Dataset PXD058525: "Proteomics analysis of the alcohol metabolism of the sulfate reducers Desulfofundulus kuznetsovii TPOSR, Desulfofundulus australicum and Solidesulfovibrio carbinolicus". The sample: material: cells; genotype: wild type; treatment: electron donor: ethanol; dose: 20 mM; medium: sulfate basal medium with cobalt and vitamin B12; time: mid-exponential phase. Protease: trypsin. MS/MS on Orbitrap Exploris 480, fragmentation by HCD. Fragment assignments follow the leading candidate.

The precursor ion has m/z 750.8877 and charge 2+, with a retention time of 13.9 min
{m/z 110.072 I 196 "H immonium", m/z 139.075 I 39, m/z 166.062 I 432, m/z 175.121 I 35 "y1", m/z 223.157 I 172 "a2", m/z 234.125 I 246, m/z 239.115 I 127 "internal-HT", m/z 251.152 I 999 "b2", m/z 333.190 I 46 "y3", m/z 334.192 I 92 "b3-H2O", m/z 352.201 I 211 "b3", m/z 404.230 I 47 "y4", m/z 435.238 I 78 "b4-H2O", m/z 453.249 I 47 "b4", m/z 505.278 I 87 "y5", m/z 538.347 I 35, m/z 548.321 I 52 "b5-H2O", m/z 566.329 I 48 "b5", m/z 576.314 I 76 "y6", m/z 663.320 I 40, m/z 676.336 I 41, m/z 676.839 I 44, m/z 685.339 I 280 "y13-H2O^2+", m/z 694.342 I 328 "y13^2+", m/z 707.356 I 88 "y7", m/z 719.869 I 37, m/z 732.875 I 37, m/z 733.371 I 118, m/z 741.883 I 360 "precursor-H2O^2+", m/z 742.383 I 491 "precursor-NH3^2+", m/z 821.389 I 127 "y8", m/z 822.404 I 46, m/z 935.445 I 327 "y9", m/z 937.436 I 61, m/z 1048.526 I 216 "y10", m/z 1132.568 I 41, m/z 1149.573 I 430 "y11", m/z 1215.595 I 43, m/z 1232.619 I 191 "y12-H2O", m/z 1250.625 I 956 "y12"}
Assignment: IHTTLNNMATATGR (0.99)
Modifications: none
Chemical formula: C61H105N21O21S
Theoretical neutral mass: 1499.7515 Da
Precursor error: +6.3 ppm
Cleavages seen: 12 of 13
Protein match: DNA polymerase I (polA, A0A4P6HPB9)
Neutral mass: 1499.761 Da
Residues whose order the peaks leave open: T12-G13